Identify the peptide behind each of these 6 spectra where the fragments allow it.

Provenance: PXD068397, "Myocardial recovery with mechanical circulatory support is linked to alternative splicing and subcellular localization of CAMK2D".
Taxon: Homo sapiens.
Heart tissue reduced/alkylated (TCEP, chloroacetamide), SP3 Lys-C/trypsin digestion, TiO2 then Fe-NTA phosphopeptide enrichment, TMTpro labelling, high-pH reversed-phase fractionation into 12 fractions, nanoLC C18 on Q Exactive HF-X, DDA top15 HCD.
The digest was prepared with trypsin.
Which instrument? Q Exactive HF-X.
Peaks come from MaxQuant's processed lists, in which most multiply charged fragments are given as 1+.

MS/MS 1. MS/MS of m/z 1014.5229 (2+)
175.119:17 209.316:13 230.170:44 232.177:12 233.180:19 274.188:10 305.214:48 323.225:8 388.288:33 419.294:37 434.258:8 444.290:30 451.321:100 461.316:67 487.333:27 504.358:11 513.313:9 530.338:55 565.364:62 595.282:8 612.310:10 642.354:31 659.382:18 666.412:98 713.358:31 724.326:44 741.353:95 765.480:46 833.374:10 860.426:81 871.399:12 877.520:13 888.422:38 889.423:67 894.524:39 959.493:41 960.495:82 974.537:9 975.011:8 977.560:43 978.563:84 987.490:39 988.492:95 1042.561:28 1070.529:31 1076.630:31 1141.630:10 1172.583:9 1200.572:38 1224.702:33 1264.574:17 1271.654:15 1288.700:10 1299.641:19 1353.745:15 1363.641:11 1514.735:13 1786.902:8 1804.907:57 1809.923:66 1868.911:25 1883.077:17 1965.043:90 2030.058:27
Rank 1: [+304.2071]-RC[+47.9847]EFVM[+15.9949]EVTNK[+304.2071]
Est. probability: 0.40
Also possible: something else (prob. 0.60)
Peaks accounted for: intact tag = 305.214, y(1) = 451.321, b(1) = 461.316, y(2) = 565.364, b(2)-NH3 = 595.282, b(2) = 612.310, y(3) = 666.412, a(3) = 713.358, b(3)-NH3 = 724.326, b(3) = 741.353, y(4) = 765.480, a(4) = 860.426, b(4)-NH3 = 871.399, b(4) = 888.422, y(5) = 894.524, a(5) = 959.493, y(6)-CH4SO = 977.560, b(5) = 987.490, b(6)-CH4SO = 1070.529, y(7)-CH4SO = 1076.630

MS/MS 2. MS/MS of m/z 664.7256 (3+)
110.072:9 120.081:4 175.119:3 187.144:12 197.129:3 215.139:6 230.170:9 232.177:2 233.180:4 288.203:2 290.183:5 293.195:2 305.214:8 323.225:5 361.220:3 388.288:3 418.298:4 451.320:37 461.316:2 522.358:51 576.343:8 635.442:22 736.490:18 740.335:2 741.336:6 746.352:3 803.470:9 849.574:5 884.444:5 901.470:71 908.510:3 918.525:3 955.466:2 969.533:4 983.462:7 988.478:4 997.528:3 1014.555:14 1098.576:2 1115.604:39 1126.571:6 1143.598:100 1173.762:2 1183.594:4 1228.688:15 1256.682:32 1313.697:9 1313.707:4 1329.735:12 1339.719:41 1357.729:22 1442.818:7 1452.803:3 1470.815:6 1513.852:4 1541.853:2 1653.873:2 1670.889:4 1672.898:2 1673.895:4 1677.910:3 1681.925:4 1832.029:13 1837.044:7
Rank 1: [TMTpro]-RDID[Dehydrated]DLELTLAK[TMTpro]
Est. probability: 0.45
Also possible: [TMTpro]-RDIDD[Dehydrated]LELTLAK[TMTpro] (prob. 0.45); something else (prob. 0.10)
The doubt is over which residue is modified.
Peaks accounted for (top candidate): LT-CO internal = 187.144, LT-H2O internal = 197.129, LT internal = 215.139, intact tag = 305.214, y(1) = 451.320, b(1) = 461.316, y(2) = 522.358, b(2) = 576.343, y(3) = 635.442, y(4) = 736.490, y(5) = 849.574, b(5)-NH3 = 884.444, b(5) = 901.470, b(6)-NH3 = 997.528, b(6) = 1014.555, a(7) = 1115.604, b(7)-NH3 = 1126.571, b(7) = 1143.598, a(8) = 1228.688, b(8) = 1256.682, a(9) = 1329.735, b(9)-H2O = 1339.719, b(9) = 1357.729, a(10) = 1442.818, b(10)-H2O = 1452.803, b(10) = 1470.815, y(11)-H2O = 1513.852, b(11) = 1541.853

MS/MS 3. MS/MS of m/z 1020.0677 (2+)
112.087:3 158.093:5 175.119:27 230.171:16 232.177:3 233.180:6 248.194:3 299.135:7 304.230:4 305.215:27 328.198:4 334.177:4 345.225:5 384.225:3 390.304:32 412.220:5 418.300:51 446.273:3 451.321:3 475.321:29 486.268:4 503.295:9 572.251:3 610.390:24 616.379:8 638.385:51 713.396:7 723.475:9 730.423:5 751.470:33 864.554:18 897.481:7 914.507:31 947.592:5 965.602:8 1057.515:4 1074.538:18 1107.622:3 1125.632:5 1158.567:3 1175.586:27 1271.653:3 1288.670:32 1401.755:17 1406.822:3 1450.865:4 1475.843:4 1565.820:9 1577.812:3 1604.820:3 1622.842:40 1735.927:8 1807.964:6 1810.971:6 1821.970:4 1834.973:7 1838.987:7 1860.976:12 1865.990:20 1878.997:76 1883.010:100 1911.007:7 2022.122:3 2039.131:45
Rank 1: [+304.2071]-LGYLVTC[+71.0371]PSNLGTGLR
Est. probability: 0.70
Also possible: [+304.2071]-LGYVLTC[+71.0371]PSNLGTGLR (prob. 0.05); something else (prob. 0.25)
The peaks leave doubt about the order of one residue pair.
Peaks accounted for (top candidate): R-NH3 immonium = 112.087, y(1)-NH3 = 158.093, y(1) = 175.119, PSN internal = 299.135, intact tag = 305.215, y(3)-NH3 = 328.198, GYL internal = 334.177, y(3) = 345.225, a(1) = 390.304, PSNL internal = 412.220, b(1) = 418.300, y(4) = 446.273, b(2) = 475.321, y(5)-NH3 = 486.268, y(5) = 503.295, a(3) = 610.390, y(6) = 616.379, b(3) = 638.385, y(7)-NH3 = 713.396, a(4) = 723.475, y(7) = 730.423, b(4) = 751.470, y(9)-NH3 = 897.481, y(9) = 914.507, b(7)-H2O = 1107.622, b(7) = 1125.632, y(12)-NH3 = 1271.653, y(12) = 1288.670, y(13) = 1401.755, y(15)-NH3 = 1604.820, p = 2039.131

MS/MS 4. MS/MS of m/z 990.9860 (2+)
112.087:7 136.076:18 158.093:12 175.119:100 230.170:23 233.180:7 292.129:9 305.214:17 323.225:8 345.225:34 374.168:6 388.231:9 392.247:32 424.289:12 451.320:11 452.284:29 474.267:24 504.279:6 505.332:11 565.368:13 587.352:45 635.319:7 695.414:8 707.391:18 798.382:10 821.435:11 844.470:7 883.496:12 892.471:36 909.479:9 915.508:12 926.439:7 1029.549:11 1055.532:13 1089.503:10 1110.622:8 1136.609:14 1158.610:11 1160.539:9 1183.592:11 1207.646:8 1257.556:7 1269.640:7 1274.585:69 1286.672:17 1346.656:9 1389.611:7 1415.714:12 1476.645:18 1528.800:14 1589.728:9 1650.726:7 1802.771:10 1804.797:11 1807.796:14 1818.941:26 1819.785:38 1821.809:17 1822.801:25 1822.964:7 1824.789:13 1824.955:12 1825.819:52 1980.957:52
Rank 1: [TMTpro]-SISDNAYQYMLTDR
Est. probability: 0.99
Peaks accounted for: R-NH3 immonium = 112.087, Y immonium = 136.076, y(1)-NH3 = 158.093, y(1) = 175.119, intact tag = 305.214, y(3)-NH3 = 374.168, b(1) = 392.247, y(4) = 504.279, b(2) = 505.332, y(5) = 635.319, b(4) = 707.391, y(6) = 798.382, b(5) = 821.435, b(6) = 892.471, y(7) = 926.439, b(7) = 1055.532, y(8) = 1089.503, y(9) = 1160.539, b(8) = 1183.592, y(10)-NH3 = 1257.556, y(10) = 1274.585, b(9) = 1346.656, y(11) = 1389.611, y(12) = 1476.645, y(13) = 1589.728, p = 1980.957

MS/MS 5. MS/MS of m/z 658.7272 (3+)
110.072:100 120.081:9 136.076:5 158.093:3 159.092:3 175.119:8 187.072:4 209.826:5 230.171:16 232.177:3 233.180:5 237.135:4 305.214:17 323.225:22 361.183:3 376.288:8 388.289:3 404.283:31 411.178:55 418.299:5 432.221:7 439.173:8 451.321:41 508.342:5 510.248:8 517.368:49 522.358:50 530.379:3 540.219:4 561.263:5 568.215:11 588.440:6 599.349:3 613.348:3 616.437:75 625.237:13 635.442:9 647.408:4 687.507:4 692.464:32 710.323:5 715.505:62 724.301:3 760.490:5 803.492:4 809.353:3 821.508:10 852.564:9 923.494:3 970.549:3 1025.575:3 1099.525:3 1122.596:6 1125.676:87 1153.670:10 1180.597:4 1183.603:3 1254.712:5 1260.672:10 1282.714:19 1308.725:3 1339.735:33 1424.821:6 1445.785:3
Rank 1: [TMTpro]-VLVVHD[Dehydrated]GFEGLAK[TMTpro]
Est. probability: 0.85
Also possible: something else (prob. 0.15)
Peaks accounted for: H immonium = 110.072, F immonium = 120.081, EG internal = 187.072, VH internal = 237.135, intact tag = 305.214, a(1) = 376.288, b(1) = 404.283, HD[Dehydrated]GF internal = 439.173, y(1) = 451.321, b(2) = 517.368, y(2) = 522.358, a(3) = 588.440, b(3) = 616.437, y(3) = 635.442, a(4) = 687.507, y(4) = 692.464, b(4) = 715.505, y(5)-H2O = 803.492, y(5) = 821.508, b(5) = 852.564, a(8) = 1125.676, b(8) = 1153.670, a(9) = 1254.712, b(9) = 1282.714, b(10) = 1339.735

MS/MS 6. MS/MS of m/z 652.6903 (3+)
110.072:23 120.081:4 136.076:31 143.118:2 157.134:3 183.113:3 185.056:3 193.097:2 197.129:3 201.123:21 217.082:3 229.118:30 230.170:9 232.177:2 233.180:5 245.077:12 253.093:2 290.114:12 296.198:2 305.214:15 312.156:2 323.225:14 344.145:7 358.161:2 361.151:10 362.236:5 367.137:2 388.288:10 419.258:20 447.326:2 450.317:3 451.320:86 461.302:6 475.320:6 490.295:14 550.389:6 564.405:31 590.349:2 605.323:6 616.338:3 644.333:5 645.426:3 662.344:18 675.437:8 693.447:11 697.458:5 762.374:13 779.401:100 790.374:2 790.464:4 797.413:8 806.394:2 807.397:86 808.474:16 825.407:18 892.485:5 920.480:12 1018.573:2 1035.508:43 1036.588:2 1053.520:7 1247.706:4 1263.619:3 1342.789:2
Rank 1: not identified